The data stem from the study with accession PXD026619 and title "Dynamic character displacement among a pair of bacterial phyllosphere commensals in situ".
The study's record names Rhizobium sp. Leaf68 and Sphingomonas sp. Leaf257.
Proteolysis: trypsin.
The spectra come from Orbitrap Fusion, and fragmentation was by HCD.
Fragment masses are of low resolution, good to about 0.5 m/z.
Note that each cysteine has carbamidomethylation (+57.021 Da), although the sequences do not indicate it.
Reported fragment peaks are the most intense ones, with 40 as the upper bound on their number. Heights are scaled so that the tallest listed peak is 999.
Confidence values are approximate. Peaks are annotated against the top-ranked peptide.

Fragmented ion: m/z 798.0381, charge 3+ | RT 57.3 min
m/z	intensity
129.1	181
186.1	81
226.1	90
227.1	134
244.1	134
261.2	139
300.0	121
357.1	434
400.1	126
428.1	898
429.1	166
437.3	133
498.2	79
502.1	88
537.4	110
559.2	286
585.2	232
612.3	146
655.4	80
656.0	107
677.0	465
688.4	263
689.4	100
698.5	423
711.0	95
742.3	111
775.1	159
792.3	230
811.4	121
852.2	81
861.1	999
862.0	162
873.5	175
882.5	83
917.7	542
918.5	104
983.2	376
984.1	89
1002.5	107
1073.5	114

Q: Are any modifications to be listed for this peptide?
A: Yes. Present: cyclisation to pyroglutamate on the N-terminus.

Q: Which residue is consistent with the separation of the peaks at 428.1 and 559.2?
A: gap=131.1; residue=methionine (M); residue mass=131.0

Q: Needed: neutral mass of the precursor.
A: 2391.092 Da, i.e. (m/z − 1.00728) × 3.

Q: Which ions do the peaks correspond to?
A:
129.1  y1-H2O
186.1  y2-H2O
244.1  y3-NH3
261.2  y3
300.0  b3
357.1  b4
400.1  a5
428.1  b5
429.1  b5 isotope
437.3  y9++
537.4  y11++
559.2  b6
612.3  y18+++
656.0  y19+++
688.4  y7
689.4  y7 isotope
698.5  y21+++
711.0  y14++
742.3  y22+++
775.1  y15++
792.3  precursor-H2O+++
861.1  y17++
873.5  y9
917.7  y18++
983.2  y19++
1002.5  y10
1073.5  y11

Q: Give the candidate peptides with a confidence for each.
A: (-17.03)-QGMGAMLGDKSMEAEGKGEQLGGK
ID confidence: 0.99
Not ruled out: none

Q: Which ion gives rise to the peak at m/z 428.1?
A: m/z 428.1: b5, the first 5 residues (QGMGA), charge 1+.

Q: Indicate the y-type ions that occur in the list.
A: y3, y7, y9, y10, y11, y14, y15, y17, y18, y19, y21 and y22.

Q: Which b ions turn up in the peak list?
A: b3, b4, b5 and b6.